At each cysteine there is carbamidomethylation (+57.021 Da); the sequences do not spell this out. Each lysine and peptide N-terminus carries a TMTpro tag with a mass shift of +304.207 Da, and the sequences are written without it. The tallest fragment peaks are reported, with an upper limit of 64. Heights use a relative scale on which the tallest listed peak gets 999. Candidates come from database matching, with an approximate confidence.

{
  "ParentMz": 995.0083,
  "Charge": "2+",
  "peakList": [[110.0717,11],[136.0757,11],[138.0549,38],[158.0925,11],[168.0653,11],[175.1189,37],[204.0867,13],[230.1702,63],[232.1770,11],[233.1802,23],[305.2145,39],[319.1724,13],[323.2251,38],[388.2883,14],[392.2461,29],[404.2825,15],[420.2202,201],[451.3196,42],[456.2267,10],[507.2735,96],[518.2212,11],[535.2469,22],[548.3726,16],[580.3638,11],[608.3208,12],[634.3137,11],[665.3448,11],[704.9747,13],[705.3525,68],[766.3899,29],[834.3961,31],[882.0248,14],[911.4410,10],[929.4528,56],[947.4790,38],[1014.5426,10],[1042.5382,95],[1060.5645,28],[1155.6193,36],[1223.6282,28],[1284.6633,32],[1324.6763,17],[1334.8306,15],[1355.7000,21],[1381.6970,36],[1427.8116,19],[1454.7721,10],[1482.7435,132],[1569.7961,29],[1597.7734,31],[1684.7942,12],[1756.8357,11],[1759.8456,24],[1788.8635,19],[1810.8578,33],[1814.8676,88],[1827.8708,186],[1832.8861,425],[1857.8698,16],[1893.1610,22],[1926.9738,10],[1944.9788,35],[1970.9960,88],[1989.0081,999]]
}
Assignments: immonium Y = 136.0757 | y1-17 = 158.0925 | y1 = 175.1189 | whole tag = 305.2145 | y3 = 319.1724 | b1 = 392.2461 | y4 = 420.2202 | b2 = 507.2735 | y5-17 = 518.2212 | y5 = 535.2469 | b3 = 608.3208 | y6 = 634.3137 | b4 = 665.3448 | y7 = 705.3525 | b5 = 766.3899 | y8 = 834.3961 | b6-18 = 911.4410 | b6 = 929.4528 | y9 = 947.4790 | a7 = 1014.5426 | b7 = 1042.5382 | y10 = 1060.5645 | b8 = 1155.6193 | y11 = 1223.6282 | b9 = 1284.6633 | y12 = 1324.6763 | b10 = 1355.7000 | y13 = 1381.6970 | b11 = 1454.7721 | y14 = 1482.7435 | b12 = 1569.7961 | y15 = 1597.7734 | precursor = 1989.0081
Peptide call: SDTGTYIIEAVN[Deamidated]TSGR, probability 99%
Modifications: deamidation on N12
Molecular formula: C78[13C]7H138N20[15N]2O32
Bond coverage: 14 of 15
Organism: Python bivittatus
Stretches of unproven order: S14-G15

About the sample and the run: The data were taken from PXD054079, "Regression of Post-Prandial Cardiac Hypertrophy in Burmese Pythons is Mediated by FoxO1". organism=Python bivittatus. The sample: material: heart ventricle tissue; mixed: pooled feeding timepoints (TMT multiplex). The peptides result from digestion with trypsin. MS instrument: Q Exactive HF-X. These are deconvoluted peaks, so an ion of higher charge, the precursor included, can appear at its 1+ m/z.